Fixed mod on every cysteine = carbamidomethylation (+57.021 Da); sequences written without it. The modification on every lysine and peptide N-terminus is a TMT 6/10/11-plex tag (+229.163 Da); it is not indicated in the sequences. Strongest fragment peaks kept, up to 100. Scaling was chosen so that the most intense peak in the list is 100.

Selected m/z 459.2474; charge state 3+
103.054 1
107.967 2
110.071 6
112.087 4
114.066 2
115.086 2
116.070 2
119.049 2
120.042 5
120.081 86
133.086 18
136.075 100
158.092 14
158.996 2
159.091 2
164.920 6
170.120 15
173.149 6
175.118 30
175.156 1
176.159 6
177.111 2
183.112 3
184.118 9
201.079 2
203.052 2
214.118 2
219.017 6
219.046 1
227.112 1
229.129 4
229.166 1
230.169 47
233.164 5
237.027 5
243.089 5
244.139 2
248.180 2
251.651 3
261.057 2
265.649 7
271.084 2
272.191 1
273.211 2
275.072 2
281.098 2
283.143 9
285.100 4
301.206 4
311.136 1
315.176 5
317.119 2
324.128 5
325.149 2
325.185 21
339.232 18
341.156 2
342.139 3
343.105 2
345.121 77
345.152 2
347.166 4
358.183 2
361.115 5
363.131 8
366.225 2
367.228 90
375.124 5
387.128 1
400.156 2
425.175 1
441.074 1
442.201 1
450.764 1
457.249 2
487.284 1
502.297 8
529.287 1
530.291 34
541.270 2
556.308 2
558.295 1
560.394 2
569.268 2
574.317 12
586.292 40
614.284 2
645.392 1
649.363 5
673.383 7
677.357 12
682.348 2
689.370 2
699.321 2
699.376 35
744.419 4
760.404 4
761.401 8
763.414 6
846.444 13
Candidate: HYFIEVNS(-h2o)R
Match confidence: strong, 90%
Could also be: none
Modifications: dehydration on S8
Molecular formula: C61[13C]4H95N16[15N]O16
Theoretical neutral mass: 1374.7247 Da
Error: -3.2 ppm
Intensity explained: 64%
Cleavages seen: 8 of 8
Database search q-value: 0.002
Stretches of unproven order: none
Fragment annotation: imm(H) 110.071; imm(R-NH3) 112.087; imm(F) 120.081; imm(Y) 136.075; y1-NH3 158.092; y1 175.118; b1++ 184.118; internal VN 214.118; y2-NH3 227.112; y4++ 229.129; intact tag 230.169; y2 244.139; b2++ 265.649; internal YF-CO 283.143; internal YF 311.136; a1 339.232; y3-NH3 341.156; y3 358.183; b1 367.228; y4 457.249; a2 502.297; b2 530.291; y5-NH3 569.268; y5 586.292; a3 649.363; b3 677.357; y6-NH3 682.348; y6 699.376; y7 846.444

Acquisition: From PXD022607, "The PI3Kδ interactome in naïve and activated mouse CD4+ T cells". Organism: Mus musculus. The sample: material: CD4+ T cell blasts; extract: streptavidin affinity purification; mixed: p110δ-AviTag vs control pull-down, unstimulated vs TCR-stimulated. The peptides result from digestion with trypsin. MS instrument: Q Exactive Plus | fragmentation: HCD.